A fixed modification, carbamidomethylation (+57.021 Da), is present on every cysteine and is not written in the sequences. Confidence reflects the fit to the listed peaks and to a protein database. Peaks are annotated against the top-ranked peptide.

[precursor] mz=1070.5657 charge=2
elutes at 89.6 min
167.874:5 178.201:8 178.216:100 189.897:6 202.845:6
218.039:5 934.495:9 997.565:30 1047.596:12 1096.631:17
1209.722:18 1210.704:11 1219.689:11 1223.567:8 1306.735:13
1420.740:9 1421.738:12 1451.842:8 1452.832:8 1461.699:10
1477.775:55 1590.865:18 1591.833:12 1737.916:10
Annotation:
y6: 934.50
y7: 1047.60
y9: 1219.69
y10: 1306.74
y11: 1420.74
y11 iso1: 1421.74
y12: 1477.78
y13: 1590.87
y14: 1737.92
Putative peptide: MAVTFIGNSTAIQELFK(gg)R
Confidence: 0.90
PTMs: a diglycine remnant of ubiquitin on K17
Elemental formula: C95H154N26O28S
Explained intensity: 37%
Cleavages seen: 8 of 17
Source protein: Tubulin beta chain (TUBB, P07437)
Neutral mass: 2139.117 Da
Stretches of unproven order: M1-T4, T10-A11, Q13-R18

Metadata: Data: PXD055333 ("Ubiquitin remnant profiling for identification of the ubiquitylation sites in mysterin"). Sample from Homo sapiens. Sample conditions: strain: HEK293T; material: cells; genotype: mysterin RZ finger mutant (H4509A) overexpression; extract: K-ε-GG ubiquitin remnant peptide enrichment. Digest: trypsin. Recorded with HCD fragmentation (instrument: Orbitrap Fusion Lumos).